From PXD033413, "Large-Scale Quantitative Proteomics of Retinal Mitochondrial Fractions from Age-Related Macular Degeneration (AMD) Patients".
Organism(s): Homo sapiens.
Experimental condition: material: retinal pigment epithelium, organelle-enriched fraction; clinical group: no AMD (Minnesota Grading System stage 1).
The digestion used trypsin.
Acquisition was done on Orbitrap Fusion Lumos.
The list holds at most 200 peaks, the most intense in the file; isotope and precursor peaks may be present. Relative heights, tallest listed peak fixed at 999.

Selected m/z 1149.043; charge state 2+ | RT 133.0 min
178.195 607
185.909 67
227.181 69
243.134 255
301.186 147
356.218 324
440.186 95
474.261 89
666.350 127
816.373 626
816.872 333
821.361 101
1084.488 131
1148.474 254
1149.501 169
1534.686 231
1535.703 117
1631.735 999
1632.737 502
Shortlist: {"ELLFYPPSMEAVVSGESC(cam)PGK": 0.90}
PTMs: carbamidomethylation on C18 | Theoretical neutral mass: 2296.0756 Da | Share of listed intensity explained: 68% | Bond coverage: 5 of 20 | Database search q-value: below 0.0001 | Measured neutral mass: 2296.071 Da
Marked peaks:
243.134	b2
301.186	y3
356.218	b3
666.350	b5
816.373	y16++
816.872	y16++ iso1
1534.686	y15
1631.735	y16
1632.737	y16 iso1